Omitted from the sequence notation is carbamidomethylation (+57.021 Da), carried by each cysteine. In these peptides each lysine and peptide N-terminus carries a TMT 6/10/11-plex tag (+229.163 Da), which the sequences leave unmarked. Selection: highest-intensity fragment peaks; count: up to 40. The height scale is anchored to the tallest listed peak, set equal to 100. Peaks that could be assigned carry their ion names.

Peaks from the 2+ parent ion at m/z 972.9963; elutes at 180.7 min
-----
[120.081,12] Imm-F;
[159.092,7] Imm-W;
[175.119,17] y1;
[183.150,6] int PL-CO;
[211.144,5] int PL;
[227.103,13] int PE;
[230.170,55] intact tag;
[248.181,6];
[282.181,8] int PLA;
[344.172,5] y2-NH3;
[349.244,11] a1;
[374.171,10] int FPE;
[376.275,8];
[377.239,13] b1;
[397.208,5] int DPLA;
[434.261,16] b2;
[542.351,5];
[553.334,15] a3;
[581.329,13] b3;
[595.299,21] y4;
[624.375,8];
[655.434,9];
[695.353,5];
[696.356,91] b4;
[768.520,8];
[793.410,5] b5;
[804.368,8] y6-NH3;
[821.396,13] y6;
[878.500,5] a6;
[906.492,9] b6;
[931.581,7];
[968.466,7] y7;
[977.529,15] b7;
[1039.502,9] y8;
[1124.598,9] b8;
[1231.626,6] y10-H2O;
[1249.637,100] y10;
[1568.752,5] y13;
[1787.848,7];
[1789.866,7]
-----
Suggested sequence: FGFDPLAFPEFSWR (confidence 99%)
Modifications: only the fixed ones
Precursor mass error: +0.4 ppm
Explained intensity: 88%
Cleavages seen: 10 of 13
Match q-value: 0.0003
Source protein: Laminin subunit alpha-3 (LAMA3, Q16787)
Measured neutral mass: 1943.978 Da
Residues the ladder does not order: P9-E10, F11-W13

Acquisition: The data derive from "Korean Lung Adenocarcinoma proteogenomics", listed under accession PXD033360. The sample was prepared from Homo sapiens. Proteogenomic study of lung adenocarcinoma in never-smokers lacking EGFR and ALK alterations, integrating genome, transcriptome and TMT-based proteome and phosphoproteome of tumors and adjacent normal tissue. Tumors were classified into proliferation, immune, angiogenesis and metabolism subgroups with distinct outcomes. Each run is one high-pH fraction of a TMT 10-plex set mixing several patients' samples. Sample details: material: lung tissue; clinical group: never-smoker lung adenocarcinoma without EGFR or ALK alteration; extract: tryptic peptides, high-pH reversed-phase fraction, global proteome; fraction: 20. The protease here was trypsin. The measurements used Q Exactive as the mass spectrometer and HCD for fragmentation.